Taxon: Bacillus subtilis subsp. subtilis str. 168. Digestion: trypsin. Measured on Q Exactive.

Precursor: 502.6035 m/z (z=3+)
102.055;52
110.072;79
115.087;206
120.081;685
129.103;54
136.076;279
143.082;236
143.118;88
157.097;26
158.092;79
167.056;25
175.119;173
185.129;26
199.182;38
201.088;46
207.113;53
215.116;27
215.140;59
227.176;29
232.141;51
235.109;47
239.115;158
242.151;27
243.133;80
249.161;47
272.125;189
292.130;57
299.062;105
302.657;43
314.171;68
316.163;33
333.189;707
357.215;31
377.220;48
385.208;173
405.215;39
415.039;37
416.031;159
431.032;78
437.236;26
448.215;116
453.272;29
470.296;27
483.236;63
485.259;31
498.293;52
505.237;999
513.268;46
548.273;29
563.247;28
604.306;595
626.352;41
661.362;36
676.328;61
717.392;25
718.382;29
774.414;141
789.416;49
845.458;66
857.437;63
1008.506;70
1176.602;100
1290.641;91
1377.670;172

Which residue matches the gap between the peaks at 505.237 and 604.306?
Difference 99.069, in line with valine (V) (residue mass 99.068).

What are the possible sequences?
1) AAELIYAGIVGDTGR (0.99)

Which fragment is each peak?
505.237 -> y5, 333.189 -> y3, 604.306 -> y6, 136.076 -> imm Y, 143.082 -> b2, 115.087 -> a2, 272.125 -> b3, 385.208 -> b4, 175.119 -> y1, 774.414 -> y8, 448.215 -> y4, 243.133 -> internal EL, 158.092 -> y1-NH3, 1008.506 -> y10, 314.171 -> internal AEL, 845.458 -> y9, 215.140 -> internal EL-CO, 292.130 -> internal YAG, 129.103 -> internal VG-CO, 207.113 -> internal YA-CO, 498.293 -> b5, 102.055 -> imm E, 232.141 -> y2, 789.416 -> b8, 235.109 -> internal YA, 201.088 -> internal AE, 302.657 -> y6++, 405.215 -> internal IYAG, 199.182 -> internal LI-CO, 661.362 -> b6, 316.163 -> y3-NH3, 357.215 -> a4, 227.176 -> internal LI, 242.151 -> internal AGI, 215.116 -> y2-NH3, 470.296 -> a5, 157.097 -> internal VG, 717.392 -> y7